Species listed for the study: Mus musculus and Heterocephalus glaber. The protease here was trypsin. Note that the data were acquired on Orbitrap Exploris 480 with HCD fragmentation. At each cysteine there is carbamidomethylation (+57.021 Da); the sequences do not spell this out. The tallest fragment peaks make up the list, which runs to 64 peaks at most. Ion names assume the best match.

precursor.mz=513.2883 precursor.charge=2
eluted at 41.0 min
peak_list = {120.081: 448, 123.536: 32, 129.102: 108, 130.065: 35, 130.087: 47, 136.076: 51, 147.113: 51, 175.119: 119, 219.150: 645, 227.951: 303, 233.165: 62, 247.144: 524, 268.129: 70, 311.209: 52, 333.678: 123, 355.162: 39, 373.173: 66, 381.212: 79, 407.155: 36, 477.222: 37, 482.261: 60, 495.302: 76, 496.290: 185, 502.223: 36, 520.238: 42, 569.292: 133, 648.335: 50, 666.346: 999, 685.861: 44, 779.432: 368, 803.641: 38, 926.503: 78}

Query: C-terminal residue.
Lysine (K)

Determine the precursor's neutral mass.
With 1.00728 as the proton mass, (m/z − 1.00728) × 2 = 1024.562 Da.

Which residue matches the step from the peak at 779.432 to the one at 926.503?
The spacing comes out at 147.071. That corresponds to phenylalanine (F), residue mass 147.068.

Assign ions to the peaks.
147.113 -> y1 | 381.212 -> y3 | 482.261 -> y4 | 569.292 -> y5 | 666.346 -> y6 | 333.678 -> y6(2+) | 779.432 -> y7 | 926.503 -> y8 | 247.144 -> b2 | 129.102 -> y1-H2O | 130.087 -> y1-NH3 | 648.335 -> y6-H2O | 219.150 -> a2 | 373.173 -> internal-PSTS | 520.238 -> internal-PSTSF | 120.081 -> Imm-F

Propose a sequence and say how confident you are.
VFLPSTSFK (prob. 99%)

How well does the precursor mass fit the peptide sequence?
theoretical_mz=513.2869; error=+2.6 ppm.

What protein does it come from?
Fibrinogen alpha chain (Fga, A0AAX6Q9Q5, Heterocephalus glaber), residues 477 to 485 (other genes whose proteins hold it: 1).